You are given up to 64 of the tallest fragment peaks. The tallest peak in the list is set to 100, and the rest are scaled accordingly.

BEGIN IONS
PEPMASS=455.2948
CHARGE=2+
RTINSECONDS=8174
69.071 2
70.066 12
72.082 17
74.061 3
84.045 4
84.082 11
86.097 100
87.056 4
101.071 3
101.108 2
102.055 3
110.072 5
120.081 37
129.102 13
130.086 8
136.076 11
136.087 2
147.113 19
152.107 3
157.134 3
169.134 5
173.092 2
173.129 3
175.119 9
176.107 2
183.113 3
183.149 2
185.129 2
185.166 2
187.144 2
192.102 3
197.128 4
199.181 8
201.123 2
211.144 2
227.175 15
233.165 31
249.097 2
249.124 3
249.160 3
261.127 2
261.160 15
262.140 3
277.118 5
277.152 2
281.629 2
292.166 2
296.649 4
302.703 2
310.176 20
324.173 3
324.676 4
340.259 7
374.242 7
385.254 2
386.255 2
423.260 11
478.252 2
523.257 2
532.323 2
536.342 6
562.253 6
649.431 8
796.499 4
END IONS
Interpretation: IFILLYK
Match confidence: 0.65
Competing matches: LFIILYK - 0.35
The I/L forms fit the peaks equally well.
Neutral mass: 908.575 Da
Assigned peaks (best match): 147.113 [y1], 310.176 [y2], 423.260 [y3], 536.342 [y4], 649.431 [y5], 796.499 [y6], 261.160 [b2], 374.242 [b3], 129.102 [y1-H2O], 130.086 [y1-NH3], 292.166 [y2-H2O], 233.165 [a2], 199.181 [IL-CO internal], 227.175 [IL internal], 340.259 [ILL internal], 84.082 [K-NH3 immonium], 86.097 [L/I immonium], 101.108 [K immonium], 120.081 [F immonium], 136.076 [Y immonium]

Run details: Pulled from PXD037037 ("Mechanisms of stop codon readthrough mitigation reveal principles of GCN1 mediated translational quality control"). Species in the dataset: Caenorhabditis elegans and Homo sapiens. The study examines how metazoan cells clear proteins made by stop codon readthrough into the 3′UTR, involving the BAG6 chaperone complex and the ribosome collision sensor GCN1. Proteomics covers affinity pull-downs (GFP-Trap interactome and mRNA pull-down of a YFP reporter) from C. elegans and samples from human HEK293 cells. Digest: trypsin. Fragmentation: HCD; instrument: Q Exactive HF.